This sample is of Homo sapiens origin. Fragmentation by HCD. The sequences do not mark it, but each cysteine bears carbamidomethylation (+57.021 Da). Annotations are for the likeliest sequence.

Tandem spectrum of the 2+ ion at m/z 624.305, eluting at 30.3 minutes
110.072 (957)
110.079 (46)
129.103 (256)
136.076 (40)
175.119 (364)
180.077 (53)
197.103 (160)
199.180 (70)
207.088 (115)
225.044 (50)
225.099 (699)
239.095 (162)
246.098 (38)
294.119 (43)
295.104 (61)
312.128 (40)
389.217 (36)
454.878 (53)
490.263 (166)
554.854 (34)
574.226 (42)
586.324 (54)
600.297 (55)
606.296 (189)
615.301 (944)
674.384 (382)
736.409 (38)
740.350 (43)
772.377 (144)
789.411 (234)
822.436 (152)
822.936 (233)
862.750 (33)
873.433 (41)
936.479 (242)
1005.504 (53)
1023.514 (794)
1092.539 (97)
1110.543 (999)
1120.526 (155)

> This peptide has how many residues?
It has 11 residues.

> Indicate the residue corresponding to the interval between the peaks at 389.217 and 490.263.
The spacing of 101.046 matches threonine (T), whose residue mass is 101.048.

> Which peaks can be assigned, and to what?
175.12 = y1 +R | 389.22 = y3 +VD | 490.26 = y4 +T | 674.38 = y6 +AI | 789.41 = y7 +D | 936.48 = y8 +F | 1023.51 = y9 +S | 1110.54 = y10 +S | 225.10 = b2 +HS | 312.13 = b3 +S | 574.23 = b5 +FD | 586.32 = y5-NH3 | 772.38 = y7-NH3 | 1005.50 = y9-H2O | 1092.54 = y10-H2O | 207.09 = b2-H2O | 294.12 = b3-H2O | 197.10 = a2 | 615.30 = p-H2O++ | 110.07 = H immonium

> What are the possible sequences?
HSSFDAITVDR
ID confidence: 0.99

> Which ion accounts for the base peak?
m/z 1110.543 is labelled y10, which refers to the last 10 residues (SSFDAITVDR), charge 1+.